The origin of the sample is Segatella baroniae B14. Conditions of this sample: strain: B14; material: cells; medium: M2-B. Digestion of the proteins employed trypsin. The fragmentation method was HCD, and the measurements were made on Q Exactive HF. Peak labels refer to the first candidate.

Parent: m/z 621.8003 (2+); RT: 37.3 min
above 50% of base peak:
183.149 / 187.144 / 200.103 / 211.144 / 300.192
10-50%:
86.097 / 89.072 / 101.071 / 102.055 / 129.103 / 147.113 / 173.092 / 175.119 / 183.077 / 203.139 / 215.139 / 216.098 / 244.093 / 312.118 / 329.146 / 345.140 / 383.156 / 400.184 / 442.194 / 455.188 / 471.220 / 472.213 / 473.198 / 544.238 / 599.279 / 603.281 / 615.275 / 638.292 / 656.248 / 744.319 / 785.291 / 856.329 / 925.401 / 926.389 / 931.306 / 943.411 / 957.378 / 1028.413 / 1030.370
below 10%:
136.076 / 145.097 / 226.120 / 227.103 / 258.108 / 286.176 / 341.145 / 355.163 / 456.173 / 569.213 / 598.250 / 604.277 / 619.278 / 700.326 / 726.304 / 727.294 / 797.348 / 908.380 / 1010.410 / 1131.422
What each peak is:
203.139 y2
300.192 y3
200.103 b2
329.146 b3
400.184 b4
471.220 b5
599.279 b6
700.326 b7
943.411 b9
183.077 b2-17
312.118 b3-17
383.156 b4-17
797.348 b8-17
925.401 b9-18
926.389 b9-17
341.145 int. NEP
345.140 int. TNE
442.194 int. TNEP
473.198 int. QTNE
86.097 immonium L/I
101.071 immonium Q
102.055 immonium E
ID: AQEAAQTNEPIA (very high, 99%)
PTMs: none
Chemical formula: C51H83N15O21
Mass error: -2.2 ppm
Share of listed intensity explained: 42%
Bonds covered: 8 of 11
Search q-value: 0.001
Taxon: Segatella baroniae
Cleavage: one end was not made by the enzyme
Order not shown by the fragments: A1-Q2, N8-E9, I11-A12